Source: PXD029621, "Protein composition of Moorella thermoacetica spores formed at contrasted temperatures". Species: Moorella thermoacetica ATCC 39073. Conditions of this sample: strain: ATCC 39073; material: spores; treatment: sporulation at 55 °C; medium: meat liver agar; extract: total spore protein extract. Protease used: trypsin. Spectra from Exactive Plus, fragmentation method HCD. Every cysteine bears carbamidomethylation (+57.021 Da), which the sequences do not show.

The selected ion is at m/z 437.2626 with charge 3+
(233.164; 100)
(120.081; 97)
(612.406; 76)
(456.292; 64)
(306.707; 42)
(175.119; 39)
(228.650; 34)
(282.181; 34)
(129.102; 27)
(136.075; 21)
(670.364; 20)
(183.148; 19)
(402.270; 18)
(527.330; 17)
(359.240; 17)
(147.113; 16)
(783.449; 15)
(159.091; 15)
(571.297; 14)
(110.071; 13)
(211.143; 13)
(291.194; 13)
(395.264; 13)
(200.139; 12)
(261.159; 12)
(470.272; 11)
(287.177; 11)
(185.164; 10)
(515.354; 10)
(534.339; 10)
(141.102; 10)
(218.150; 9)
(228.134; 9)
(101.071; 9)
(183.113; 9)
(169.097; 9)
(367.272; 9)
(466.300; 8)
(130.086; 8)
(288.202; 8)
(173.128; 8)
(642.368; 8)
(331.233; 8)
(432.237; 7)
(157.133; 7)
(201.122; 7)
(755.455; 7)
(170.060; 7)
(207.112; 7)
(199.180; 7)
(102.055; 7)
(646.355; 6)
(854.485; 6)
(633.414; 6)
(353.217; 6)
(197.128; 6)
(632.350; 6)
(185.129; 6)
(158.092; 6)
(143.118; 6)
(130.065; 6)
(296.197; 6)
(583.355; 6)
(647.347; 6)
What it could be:
1) WIRDVLAPALR	near certain
PTMs: none | Chemical formula: C61H100N18O14 | Calculated mass: 1308.7666 Da | Precursor error: -0.5 ppm | Intensity explained: 29% | Bond coverage: 7 of 10 | Measured neutral mass: 1308.766 Da
Identified fragments:
175.119  y1
288.202  y2
359.240  y3
456.292  y4
228.650  y4++
527.330  y5
571.297  b4
670.364  b5
783.449  b6
854.485  b7
158.092  y1-NH3
642.368  a5
755.455  a6
282.181  LAP internal
353.217  LAPA internal
159.091  imm. W
Probable co-eluting peptide: FIPLALAK, 2+, precursor 436.78. Ions: y1 147.113, y2 218.150, b2 261.159, y3 331.233, y4 402.270, y5 515.354, y6 612.406